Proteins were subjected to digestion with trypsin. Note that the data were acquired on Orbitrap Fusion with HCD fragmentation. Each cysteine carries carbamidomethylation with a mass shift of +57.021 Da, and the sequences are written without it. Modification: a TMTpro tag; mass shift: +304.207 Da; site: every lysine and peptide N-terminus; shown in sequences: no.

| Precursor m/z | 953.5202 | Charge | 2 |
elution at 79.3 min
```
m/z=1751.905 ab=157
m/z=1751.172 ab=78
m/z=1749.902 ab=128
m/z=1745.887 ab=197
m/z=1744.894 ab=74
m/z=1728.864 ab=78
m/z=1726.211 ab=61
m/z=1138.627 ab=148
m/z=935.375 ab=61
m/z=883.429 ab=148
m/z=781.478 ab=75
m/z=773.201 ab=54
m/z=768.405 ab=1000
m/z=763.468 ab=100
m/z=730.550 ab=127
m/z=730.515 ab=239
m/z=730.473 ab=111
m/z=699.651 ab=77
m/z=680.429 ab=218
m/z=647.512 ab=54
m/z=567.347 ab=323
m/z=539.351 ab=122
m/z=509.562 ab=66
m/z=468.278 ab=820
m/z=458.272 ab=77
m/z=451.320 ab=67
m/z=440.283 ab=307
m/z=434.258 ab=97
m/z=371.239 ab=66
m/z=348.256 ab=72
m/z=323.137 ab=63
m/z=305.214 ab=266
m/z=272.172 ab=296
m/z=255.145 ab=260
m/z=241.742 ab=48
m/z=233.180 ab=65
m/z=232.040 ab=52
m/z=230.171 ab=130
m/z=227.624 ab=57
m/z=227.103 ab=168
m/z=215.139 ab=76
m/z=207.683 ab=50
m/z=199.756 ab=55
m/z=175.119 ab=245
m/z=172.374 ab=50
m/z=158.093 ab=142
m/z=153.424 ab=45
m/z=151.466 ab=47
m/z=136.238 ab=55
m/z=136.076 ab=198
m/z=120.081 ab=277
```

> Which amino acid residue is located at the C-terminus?
Arginine (R).

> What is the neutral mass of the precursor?
The m/z less the proton mass (1.00728), all multiplied by 2, is 1905.026 Da.

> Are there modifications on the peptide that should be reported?
No, none to report.

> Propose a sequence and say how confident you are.
1) YVITIEDFYSVPR - secure, 99%

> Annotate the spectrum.
y6 768.41 | b1 468.28 | b2 567.35 | a1 440.28 | y2 272.17 | imm F 120.08 | cleaved tag 305.21 | y2-NH3 255.15 | y1 175.12 | b3 680.43 | imm Y 136.08 | y7 883.43 | b7 1138.63 | y1-NH3 158.09 | a2 539.35 | b4-H2O 763.47 | y4 458.27 | int(IT) 215.14 | b4 781.48 | y3 371.24

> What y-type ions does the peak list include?
y1, y2, y3, y4, y6 and y7.

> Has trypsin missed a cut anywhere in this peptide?
Missed cleavages: none.

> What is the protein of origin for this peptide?
ubiquitinyl hydrolase 1 (Usp24, A0A8I6A2B7), residues 951 to 963.